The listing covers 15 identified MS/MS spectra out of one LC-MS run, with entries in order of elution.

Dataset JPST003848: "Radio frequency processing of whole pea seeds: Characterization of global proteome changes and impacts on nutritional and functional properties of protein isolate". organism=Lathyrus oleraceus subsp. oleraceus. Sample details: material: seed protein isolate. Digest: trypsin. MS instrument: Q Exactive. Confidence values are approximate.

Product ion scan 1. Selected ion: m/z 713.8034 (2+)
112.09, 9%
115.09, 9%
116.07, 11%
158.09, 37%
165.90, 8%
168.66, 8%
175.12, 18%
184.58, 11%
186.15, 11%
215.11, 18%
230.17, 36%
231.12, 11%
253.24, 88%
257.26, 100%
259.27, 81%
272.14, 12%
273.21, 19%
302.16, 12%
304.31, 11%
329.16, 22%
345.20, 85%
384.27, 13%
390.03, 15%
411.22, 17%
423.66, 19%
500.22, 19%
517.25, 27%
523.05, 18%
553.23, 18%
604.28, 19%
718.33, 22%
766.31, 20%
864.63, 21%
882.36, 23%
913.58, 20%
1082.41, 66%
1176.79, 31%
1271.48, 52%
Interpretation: [+229.1629]-DC[+45.9877]SQGGSGGGGGGR
Match confidence: 90%
Protein's organism: Pisum sativum
Measured neutral mass: 1425.592 Da
Annotated peaks:
112.09,immonium R-NH3
158.09,y1-NH3
175.12,y1
215.11,y2-NH3
230.17,tag ion
272.14,y3-NH3
329.16,y4-NH3
345.20,b1
500.22,y7-NH3
517.25,y7
553.23,a3
604.28,y8
718.33,y10
766.31,b5
1082.41,y13

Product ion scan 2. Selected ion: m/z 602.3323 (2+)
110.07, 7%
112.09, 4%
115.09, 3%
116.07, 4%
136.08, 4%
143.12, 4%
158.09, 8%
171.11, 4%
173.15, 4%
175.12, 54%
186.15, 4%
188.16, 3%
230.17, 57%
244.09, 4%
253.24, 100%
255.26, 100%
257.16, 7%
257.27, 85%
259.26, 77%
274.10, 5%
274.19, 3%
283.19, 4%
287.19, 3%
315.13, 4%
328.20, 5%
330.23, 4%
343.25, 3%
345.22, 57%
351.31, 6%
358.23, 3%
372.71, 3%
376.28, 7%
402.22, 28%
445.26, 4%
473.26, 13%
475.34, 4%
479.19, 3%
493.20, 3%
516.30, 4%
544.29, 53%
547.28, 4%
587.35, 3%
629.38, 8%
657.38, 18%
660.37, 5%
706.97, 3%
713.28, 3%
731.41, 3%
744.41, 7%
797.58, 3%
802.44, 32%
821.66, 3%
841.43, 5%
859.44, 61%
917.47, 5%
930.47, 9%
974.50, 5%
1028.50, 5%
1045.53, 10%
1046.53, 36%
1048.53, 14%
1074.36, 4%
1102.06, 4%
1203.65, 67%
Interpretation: (+229.16)-GDAALSDAVR
Match confidence: 99%
Modifications: a TMT 6/10/11-plex tag on the N-terminus
Calculated monoisotopic mass: 1202.6458 Da
Protein's organism: Pisum sativum
Measured neutral mass: 1202.650 Da
Stretches of unproven order: none
Annotated peaks:
112.09,immonium R-NH3
158.09,y1-NH3
175.12,y1
230.17,tag ion
257.16,y2-NH3
274.10,SDA internal
274.19,y2
287.19,b1
328.20,y3-NH3
345.22,y3
402.22,b2
445.26,a3
473.26,b3
516.30,a4
544.29,b4
547.28,y5
629.38,a5
657.38,b5
660.37,y6
731.41,y7
744.41,b6
802.44,y8
841.43,b7-H2O
859.44,b7
917.47,y9
930.47,b8
1203.65,parent

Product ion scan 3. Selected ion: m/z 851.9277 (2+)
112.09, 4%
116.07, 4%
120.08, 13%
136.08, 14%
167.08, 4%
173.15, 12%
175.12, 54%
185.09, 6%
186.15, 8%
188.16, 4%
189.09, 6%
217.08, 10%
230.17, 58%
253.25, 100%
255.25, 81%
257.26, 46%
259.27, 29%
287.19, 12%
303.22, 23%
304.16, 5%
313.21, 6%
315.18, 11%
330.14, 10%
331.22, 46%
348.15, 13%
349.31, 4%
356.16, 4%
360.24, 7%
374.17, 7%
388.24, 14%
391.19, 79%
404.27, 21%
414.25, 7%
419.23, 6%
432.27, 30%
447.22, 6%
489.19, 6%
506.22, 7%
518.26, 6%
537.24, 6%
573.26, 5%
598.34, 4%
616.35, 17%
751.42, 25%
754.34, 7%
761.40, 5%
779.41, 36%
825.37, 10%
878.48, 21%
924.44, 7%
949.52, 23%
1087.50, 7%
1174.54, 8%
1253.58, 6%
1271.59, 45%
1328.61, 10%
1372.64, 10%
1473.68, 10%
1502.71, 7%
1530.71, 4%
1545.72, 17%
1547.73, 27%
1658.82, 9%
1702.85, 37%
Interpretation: (+229.16)-TTPSYVAFTDSER
Match confidence: 99%
Modifications: a TMT 6/10/11-plex tag on the N-terminus
Calculated monoisotopic mass: 1701.8413 Da
Measured neutral mass: 1701.841 Da
Stretches of unproven order: F8-T9
Annotated peaks:
112.09,immonium R-NH3
120.08,immonium F
136.08,immonium Y
167.08,PS-H2O internal
175.12,y1
185.09,PS internal
189.09,TD-CO internal
217.08,TD internal
230.17,tag ion
303.22,a1
304.16,y2
330.14,PSY-H2O internal
331.22,b1
348.15,PSY internal
374.17,y3-NH3
391.19,y3
404.27,a2
414.25,b2-H2O
419.23,VAFT internal
432.27,b2
447.22,PSYV internal
489.19,y4-NH3
506.22,y4
518.26,PSYVA internal
598.34,b4-H2O
616.35,b4
751.42,a5
754.34,y6
761.40,b5-H2O
779.41,b5
825.37,y7
878.48,b6
924.44,y8
949.52,b7
1087.50,y9
1174.54,y10
1253.58,y11-H2O
1271.59,y11
1372.64,y12
1702.85,parent

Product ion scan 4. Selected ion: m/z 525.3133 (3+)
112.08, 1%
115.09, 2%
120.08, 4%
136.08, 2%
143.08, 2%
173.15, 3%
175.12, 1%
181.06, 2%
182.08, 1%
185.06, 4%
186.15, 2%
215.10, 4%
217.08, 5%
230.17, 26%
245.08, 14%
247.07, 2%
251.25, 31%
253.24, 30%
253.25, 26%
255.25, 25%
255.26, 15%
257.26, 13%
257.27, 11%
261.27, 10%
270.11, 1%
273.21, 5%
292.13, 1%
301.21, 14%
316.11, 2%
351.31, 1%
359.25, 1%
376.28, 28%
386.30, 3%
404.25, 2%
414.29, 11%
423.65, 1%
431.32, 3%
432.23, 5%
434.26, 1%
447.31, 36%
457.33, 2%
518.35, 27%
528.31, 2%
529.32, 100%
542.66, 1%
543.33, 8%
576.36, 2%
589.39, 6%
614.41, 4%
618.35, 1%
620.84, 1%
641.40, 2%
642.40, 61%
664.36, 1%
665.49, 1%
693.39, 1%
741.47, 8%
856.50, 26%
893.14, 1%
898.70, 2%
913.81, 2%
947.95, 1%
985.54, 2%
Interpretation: (+229.16)-AIDLVDEAAAK(+229.16)
Match confidence: 99%
Modifications: a TMT 6/10/11-plex tag on the N-terminus and a TMT 6/10/11-plex tag on K11
Calculated monoisotopic mass: 1572.9129 Da
Measured neutral mass: 1572.918 Da
Stretches of unproven order: none
Annotated peaks:
115.09,AA-CO internal
143.08,AA internal
215.10,VD internal
217.08,DE-CO internal
230.17,tag ion
245.08,DE internal
273.21,a1
301.21,b1
316.11,DEA internal
359.25,y1-NH3
376.28,y1
386.30,a2
414.29,b2
447.31,y2
518.35,y3
529.32,b3
589.39,y4
614.41,a4
642.40,b4
741.47,b5
856.50,b6
985.54,b7

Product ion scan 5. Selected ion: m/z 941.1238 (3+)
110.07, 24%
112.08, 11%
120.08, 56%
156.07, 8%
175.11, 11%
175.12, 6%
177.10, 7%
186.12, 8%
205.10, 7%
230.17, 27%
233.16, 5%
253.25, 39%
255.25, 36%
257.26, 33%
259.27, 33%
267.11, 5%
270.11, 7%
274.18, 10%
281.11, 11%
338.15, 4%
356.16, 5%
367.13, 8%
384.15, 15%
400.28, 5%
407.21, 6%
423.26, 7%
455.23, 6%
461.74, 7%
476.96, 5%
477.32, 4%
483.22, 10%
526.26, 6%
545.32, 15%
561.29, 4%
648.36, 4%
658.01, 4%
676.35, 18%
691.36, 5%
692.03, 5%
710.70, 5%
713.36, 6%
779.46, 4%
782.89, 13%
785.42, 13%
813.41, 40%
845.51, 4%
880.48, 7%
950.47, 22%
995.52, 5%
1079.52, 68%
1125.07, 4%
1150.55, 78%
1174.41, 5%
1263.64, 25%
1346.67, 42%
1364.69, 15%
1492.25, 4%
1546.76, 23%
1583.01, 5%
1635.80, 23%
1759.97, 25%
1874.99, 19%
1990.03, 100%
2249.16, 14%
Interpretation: (+229.16)-K(+229.16)EEPK(+229.16)EESDDDM(+15.99)GFSLFD
Match confidence: 85%
Other contenders: something unlisted - 15%
Modifications: a TMT 6/10/11-plex tag on the N-terminus, a TMT 6/10/11-plex tag on K1, a TMT 6/10/11-plex tag on K5 and oxidation on M12
Calculated monoisotopic mass: 2820.3620 Da
Measured neutral mass: 2820.350 Da
Stretches of unproven order: K1-E3, P4-E7, S8-D9, M12-L16, F17-D18
Annotated peaks:
120.08,immonium F
230.17,tag ion
281.11,y2
423.26,b3²⁺
779.46,b7²⁺
845.51,b3
880.48,b9²⁺
995.52,b11²⁺
1759.97,b9
1874.99,b10
1990.03,b11

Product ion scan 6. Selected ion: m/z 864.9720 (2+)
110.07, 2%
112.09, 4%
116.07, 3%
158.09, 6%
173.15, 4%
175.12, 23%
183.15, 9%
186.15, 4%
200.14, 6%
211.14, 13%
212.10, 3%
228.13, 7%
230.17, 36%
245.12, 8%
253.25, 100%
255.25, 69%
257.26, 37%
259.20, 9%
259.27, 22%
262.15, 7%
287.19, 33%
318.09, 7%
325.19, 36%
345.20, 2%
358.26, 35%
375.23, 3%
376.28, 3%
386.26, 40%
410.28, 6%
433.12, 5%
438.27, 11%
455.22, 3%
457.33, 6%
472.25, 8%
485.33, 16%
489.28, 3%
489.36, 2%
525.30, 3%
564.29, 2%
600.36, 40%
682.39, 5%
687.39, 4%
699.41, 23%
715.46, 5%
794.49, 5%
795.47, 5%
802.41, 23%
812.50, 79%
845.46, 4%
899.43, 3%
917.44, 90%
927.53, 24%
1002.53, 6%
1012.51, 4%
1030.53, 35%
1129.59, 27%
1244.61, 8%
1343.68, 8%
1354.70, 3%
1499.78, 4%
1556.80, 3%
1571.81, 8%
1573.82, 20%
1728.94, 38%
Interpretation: (+229.16)-GVVDSDDLPLNISR
Match confidence: 99%
Modifications: a TMT 6/10/11-plex tag on the N-terminus
Calculated monoisotopic mass: 1727.9257 Da
Protein's organism: Pisum sativum
Measured neutral mass: 1727.929 Da
Stretches of unproven order: P9-L10
Annotated peaks:
112.09,immonium R-NH3
158.09,y1-NH3
175.12,y1
183.15,LP-CO internal
200.14,LN-CO internal
211.14,LP internal
228.13,LN internal
230.17,tag ion
245.12,y2-NH3
259.20,a1
262.15,y2
287.19,b1
318.09,DSD internal
325.19,PLN internal
358.26,a2
375.23,y3
386.26,b2
433.12,DSDD internal
438.27,LPLN internal
457.33,a3
472.25,y4-NH3
485.33,b3
489.28,y4
525.30,PLNIS internal
600.36,b4
682.39,y6-NH3
687.39,b5
699.41,y6
794.49,y7-H2O
795.47,y7-NH3
802.41,b6
812.50,y7
899.43,b7-H2O
917.44,b7
927.53,y8
1002.53,a8
1012.51,b8-H2O
1030.53,b8
1129.59,y10
1244.61,y11
1343.68,y12
1354.70,b11
1728.94,parent

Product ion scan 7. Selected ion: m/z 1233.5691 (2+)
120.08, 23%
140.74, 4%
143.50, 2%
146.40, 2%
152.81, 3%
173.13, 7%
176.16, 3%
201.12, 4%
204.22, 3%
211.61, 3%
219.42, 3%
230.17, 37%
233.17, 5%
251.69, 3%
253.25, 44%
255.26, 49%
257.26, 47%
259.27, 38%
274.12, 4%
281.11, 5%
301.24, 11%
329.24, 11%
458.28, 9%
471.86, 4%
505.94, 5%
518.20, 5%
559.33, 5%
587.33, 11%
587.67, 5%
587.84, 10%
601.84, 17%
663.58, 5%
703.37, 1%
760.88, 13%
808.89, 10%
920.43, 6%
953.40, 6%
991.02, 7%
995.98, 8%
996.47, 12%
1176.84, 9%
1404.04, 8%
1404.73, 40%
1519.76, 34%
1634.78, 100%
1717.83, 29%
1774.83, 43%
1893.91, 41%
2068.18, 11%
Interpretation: (+229.16)-VEEK(+229.16)EESDDDM(+15.99)GFSLFD
Match confidence: 90%
Modifications: a TMT 6/10/11-plex tag on the N-terminus, a TMT 6/10/11-plex tag on K4 and oxidation on M11
Calculated monoisotopic mass: 2465.1198 Da
Measured neutral mass: 2465.124 Da
Stretches of unproven order: K4-D8, M11-L15, F16-D17
Annotated peaks:
120.08,immonium F
230.17,tag ion
281.11,y2
301.24,a1
329.24,b1
458.28,b2
559.33,a3
587.33,b3
808.89,b10-H2O²⁺
1404.73,b8
1519.76,b9
1634.78,b10
1774.83,b12-CH4SO

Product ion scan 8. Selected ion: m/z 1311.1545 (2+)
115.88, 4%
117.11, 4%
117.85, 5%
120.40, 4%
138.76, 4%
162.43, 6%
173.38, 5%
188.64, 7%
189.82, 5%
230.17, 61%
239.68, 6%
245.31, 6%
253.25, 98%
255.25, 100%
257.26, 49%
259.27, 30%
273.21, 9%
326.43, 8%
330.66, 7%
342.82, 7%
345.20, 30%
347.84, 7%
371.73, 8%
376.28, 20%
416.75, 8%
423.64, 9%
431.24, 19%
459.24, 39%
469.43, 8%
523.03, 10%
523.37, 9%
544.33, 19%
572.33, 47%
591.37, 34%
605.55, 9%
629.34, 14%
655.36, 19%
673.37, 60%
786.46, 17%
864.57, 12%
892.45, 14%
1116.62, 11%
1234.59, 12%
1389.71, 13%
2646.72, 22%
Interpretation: (+229.16)-DNLTLWTSDIPEDGEDSQK(+229.16)
Match confidence: 90%
Modifications: a TMT 6/10/11-plex tag on the N-terminus and a TMT 6/10/11-plex tag on K19
Calculated monoisotopic mass: 2620.2910 Da
Protein's organism: Pisum sativum
Measured neutral mass: 2620.294 Da
Stretches of unproven order: W6-D13, G14-D16, S17-Q18
Annotated peaks:
230.17,tag ion
345.20,b1
376.28,y1
431.24,a2
459.24,b2
544.33,a3
572.33,b3
591.37,y3
655.36,b4-H2O
673.37,b4
786.46,b5
892.45,y6

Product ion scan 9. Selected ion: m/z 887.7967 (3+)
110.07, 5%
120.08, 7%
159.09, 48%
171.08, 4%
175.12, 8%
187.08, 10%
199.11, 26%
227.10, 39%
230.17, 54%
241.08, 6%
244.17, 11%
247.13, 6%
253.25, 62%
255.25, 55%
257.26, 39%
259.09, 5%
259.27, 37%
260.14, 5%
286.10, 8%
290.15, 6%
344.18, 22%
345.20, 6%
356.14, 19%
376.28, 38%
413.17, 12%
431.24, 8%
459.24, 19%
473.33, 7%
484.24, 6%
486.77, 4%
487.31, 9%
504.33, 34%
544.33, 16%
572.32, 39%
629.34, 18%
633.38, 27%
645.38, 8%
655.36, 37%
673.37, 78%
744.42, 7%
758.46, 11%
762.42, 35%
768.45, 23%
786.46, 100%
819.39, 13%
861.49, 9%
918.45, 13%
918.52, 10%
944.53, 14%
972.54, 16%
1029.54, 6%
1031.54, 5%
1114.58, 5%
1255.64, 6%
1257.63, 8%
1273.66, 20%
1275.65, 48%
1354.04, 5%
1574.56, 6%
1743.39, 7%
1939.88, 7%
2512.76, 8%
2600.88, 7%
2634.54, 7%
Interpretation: (+229.16)-DNLTLWTSDIPEEGVEEQK(+229.16)
Match confidence: 99%
Modifications: a TMT 6/10/11-plex tag on the N-terminus and a TMT 6/10/11-plex tag on K19
Calculated monoisotopic mass: 2660.3587 Da
Protein's organism: Pisum sativum
Measured neutral mass: 2660.368 Da
Stretches of unproven order: T7-D9, P11-G14
Annotated peaks:
159.09,immonium W
199.11,PE-CO internal
227.10,PE internal
230.17,tag ion
241.08,EE-H2O internal
259.09,EE internal
345.20,b1
356.14,PEE internal
376.28,y1
413.17,PEEG internal
431.24,y5²⁺
459.24,b2
487.31,y2-NH3
504.33,y2
544.33,a3
572.32,b3
633.38,y3
645.38,a4
655.36,b4-H2O
673.37,b4
744.42,y4-H2O
758.46,a5
762.42,y4
768.45,b5-H2O
786.46,b5
861.49,y5
972.54,b6
1029.54,y7-H2O
1255.64,y9-H2O
1257.63,b9-H2O
1273.66,y9
1275.65,b9

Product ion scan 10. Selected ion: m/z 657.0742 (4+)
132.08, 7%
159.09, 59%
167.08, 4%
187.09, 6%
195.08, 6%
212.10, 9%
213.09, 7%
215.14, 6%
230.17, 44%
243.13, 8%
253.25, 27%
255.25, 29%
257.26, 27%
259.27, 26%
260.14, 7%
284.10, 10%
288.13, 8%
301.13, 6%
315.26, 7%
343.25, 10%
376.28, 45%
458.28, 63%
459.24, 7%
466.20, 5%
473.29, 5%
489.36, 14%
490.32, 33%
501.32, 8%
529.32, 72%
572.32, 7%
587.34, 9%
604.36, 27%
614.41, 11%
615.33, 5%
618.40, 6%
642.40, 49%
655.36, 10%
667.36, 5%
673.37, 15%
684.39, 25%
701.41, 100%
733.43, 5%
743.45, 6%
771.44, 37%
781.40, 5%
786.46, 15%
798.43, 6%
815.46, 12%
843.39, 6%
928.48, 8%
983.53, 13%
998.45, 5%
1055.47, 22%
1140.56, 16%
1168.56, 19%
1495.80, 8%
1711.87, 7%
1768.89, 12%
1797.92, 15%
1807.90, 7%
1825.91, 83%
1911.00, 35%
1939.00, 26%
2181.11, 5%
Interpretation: (+229.16)-DNLTLWTSDMQDDGADEIK(+229.16)
Match confidence: 90%
Modifications: a TMT 6/10/11-plex tag on the N-terminus and a TMT 6/10/11-plex tag on K19
Calculated monoisotopic mass: 2624.2682 Da
Measured neutral mass: 2624.268 Da
Stretches of unproven order: D1-N2, W6-A15
Annotated peaks:
159.09,immonium W
230.17,tag ion
376.28,y1
459.24,b2
489.36,y2
572.32,b3
618.40,y3
655.36,b4-H2O
673.37,b4
733.43,y4
786.46,b5
Probably co-isolated: (+229.16)-LDALEPDNRIESEGGLIETWNPNNK(+229.16)/5 at m/z 657.35, with b2 458.28, y2 490.32, b3 529.32, y3 604.36, b4 642.40, y4 701.41, b5 771.44, y5 815.46, b7 983.53, b11 1495.80, b13 1711.87, b14 1768.89, b15 1825.91, b16 1939.00

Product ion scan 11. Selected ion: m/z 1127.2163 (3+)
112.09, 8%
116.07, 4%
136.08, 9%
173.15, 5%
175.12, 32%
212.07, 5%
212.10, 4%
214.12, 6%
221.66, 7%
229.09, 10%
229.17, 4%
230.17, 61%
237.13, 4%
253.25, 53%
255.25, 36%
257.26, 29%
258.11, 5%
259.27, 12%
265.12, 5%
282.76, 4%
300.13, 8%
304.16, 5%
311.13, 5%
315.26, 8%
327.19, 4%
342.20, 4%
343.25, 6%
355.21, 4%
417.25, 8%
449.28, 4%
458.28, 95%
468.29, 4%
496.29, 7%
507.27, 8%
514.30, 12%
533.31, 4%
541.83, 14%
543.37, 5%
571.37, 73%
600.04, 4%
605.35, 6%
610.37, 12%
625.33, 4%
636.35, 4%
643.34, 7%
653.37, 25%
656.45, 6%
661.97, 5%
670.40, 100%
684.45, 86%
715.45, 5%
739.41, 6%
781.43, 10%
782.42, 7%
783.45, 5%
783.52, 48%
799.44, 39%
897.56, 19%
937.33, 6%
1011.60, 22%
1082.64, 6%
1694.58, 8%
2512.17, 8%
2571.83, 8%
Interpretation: [+229.1629]-IDILVNNAAEQYEC[+45.9877]GSVEEIDEPRLER
Match confidence: 90%
Protein's organism: Pisum sativum
Measured neutral mass: 3378.627 Da
Annotated peaks:
112.09,immonium R-NH3
136.08,immonium Y
175.12,y1
214.12,VN internal
229.09,NN internal
230.17,tag ion
258.11,EQ internal
300.13,NNA internal
304.16,y2
315.26,a1
327.19,y5-NH3²⁺
342.20,DIL internal
343.25,b1
417.25,y3
458.28,b2
496.29,EPRL internal
543.37,a3
571.37,b3
653.37,y5-NH3
656.45,a4
670.40,y5
684.45,b4
781.43,y6-H2O
782.42,y6-NH3
783.52,b5
799.44,y6
897.56,b6
1011.60,b7
1082.64,b8

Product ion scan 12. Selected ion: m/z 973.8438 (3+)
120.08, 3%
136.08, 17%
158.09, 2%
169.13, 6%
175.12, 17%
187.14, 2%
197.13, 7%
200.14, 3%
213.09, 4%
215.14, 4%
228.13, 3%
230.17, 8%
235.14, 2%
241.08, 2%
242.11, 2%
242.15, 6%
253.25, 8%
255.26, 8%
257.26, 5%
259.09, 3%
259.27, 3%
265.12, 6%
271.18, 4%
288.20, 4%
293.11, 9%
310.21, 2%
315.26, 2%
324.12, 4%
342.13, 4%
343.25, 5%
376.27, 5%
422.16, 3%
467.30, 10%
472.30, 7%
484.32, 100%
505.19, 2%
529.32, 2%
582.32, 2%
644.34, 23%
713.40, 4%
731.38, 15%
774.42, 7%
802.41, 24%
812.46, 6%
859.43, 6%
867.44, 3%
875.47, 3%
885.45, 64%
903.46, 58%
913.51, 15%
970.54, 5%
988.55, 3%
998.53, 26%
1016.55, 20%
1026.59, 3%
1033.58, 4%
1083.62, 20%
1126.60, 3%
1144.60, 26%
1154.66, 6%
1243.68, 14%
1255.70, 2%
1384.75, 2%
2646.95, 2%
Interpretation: (+229.16)-LEGDSATIQVYEETAGLTVNDPVLR
Match confidence: 99%
Modifications: a TMT 6/10/11-plex tag on the N-terminus
Calculated monoisotopic mass: 2918.5076 Da
Protein's organism: Pisum sativum
Measured neutral mass: 2918.510 Da
Stretches of unproven order: Y11-E12, N20-D21, P22-V23
Annotated peaks:
136.08,immonium Y
158.09,y1-NH3
169.13,PV-CO internal
175.12,y1
187.14,TI-CO internal
197.13,PV internal
200.14,QV-CO internal
213.09,DP internal
215.14,TI internal
228.13,QV internal
230.17,tag ion
241.08,EE-H2O internal
242.15,IQ internal
259.09,EE internal
265.12,YE-CO internal
271.18,y2-NH3
288.20,y2
293.11,YE internal
310.21,PVL internal
315.26,a1
343.25,b1
422.16,YEE internal
467.30,y4-NH3
472.30,b2
484.32,y4
529.32,b3
582.32,y5-NH3
644.34,b4
713.40,y6
731.38,b5
774.42,a6
802.41,b6
812.46,y7
875.47,a7
885.45,b7-H2O
903.46,b7
913.51,y8
988.55,a8
998.53,b8-H2O
1016.55,b8
1026.59,y9
1083.62,y10
1126.60,b9-H2O
1144.60,b9
1154.66,y11
1243.68,b10
1255.70,y12
1384.75,y13

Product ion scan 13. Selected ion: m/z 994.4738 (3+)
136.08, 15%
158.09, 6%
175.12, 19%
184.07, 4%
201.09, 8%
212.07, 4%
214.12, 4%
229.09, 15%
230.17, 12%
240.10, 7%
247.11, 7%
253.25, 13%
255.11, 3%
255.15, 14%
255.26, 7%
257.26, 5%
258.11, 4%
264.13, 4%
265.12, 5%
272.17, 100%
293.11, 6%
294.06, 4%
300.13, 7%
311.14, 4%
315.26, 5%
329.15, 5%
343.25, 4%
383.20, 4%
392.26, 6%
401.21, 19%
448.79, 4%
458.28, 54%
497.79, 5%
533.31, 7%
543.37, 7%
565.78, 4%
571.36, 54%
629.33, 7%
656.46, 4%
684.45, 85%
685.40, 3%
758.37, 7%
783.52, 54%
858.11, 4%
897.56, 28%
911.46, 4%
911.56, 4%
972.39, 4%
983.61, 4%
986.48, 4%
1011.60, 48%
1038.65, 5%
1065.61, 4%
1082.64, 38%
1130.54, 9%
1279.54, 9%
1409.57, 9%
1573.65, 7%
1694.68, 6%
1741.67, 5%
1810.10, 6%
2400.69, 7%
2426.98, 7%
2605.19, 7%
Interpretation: [+229.1629]-IDILVNNAAEQYEC[+45.9877]GSVEEIDEPR
Match confidence: 90%
Protein's organism: Pisum sativum
Measured neutral mass: 2980.400 Da
Annotated peaks:
136.08,immonium Y
158.09,y1-NH3
175.12,y1
201.09,AE internal
214.12,VN internal
229.09,NN internal
230.17,tag ion
240.10,EQ-H2O internal
255.15,y2-NH3
258.11,EQ internal
265.12,YE-CO internal
272.17,y2
293.11,YE internal
294.06,C[+45.9877]GS internal
300.13,NNA internal
311.14,AEQ-H2O internal
315.26,a1
329.15,AEQ internal
343.25,b1
383.20,y3-H2O
401.21,y3
458.28,b2
543.37,a3
571.36,b3
629.33,y5
656.46,a4
684.45,b4
758.37,y6
783.52,b5
897.56,b6
983.61,a7
986.48,y8
1011.60,b7
1065.61,b8-NH3
1082.64,b8
1130.54,y10
1279.54,y11

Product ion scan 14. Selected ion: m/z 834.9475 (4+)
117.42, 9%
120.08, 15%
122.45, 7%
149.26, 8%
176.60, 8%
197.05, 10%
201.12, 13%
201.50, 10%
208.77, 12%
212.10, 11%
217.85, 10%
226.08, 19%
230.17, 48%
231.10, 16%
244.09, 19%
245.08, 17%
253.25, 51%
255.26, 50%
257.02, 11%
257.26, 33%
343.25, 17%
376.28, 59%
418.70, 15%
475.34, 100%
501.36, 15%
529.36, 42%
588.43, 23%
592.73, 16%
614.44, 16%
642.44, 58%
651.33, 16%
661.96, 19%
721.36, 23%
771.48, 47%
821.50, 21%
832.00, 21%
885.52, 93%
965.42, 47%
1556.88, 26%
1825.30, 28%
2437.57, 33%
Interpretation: (+229.16)-ISVIENIGATEDQFDTIDLSDNEIVK(+229.16)
Match confidence: 90%
Modifications: a TMT 6/10/11-plex tag on the N-terminus and a TMT 6/10/11-plex tag on K26
Calculated monoisotopic mass: 3335.7390 Da
Protein's organism: Pisum sativum
Measured neutral mass: 3335.761 Da
Stretches of unproven order: S2-V3, I7-E23
Annotated peaks:
120.08,immonium F
201.12,LS internal
226.08,EN-H2O internal
230.17,tag ion
231.10,TE internal
244.09,EN internal
245.08,ED internal
343.25,b1
376.28,y1
475.34,y2
501.36,a3
529.36,b3
588.43,y3
614.44,a4
642.44,b4
771.48,b5
885.52,b6

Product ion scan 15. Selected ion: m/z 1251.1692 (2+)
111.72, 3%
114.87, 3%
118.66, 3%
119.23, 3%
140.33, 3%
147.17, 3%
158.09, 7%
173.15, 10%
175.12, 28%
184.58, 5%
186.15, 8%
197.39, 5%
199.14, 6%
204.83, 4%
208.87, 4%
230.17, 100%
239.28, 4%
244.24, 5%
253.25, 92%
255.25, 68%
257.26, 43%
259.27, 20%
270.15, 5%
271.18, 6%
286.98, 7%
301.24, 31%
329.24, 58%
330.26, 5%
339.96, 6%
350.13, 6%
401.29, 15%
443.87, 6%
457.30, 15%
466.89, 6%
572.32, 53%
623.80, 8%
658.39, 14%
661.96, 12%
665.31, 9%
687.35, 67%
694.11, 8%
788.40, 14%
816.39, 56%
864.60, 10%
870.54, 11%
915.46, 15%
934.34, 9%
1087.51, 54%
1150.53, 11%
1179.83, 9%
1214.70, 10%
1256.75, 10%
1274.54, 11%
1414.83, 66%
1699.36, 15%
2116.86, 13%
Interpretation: (+229.16)-VQDDEVGDGTTSVVVLAGELLR
Match confidence: 99%
Modifications: a TMT 6/10/11-plex tag on the N-terminus
Calculated monoisotopic mass: 2500.3224 Da
Protein's organism: Pisum sativum
Measured neutral mass: 2500.324 Da
Stretches of unproven order: G7-D8, G9-T10, T11-V14, V15-L16, A17-E19
Annotated peaks:
158.09,y1-NH3
175.12,y1
199.14,VV internal
230.17,tag ion
271.18,y2-NH3
301.24,a1
329.24,b1
401.29,y3
457.30,b2
572.32,b3
658.39,y6
687.35,b4
788.40,a5
816.39,b5
870.54,y8
915.46,b6
1087.51,b8
1256.75,y12
1414.83,y14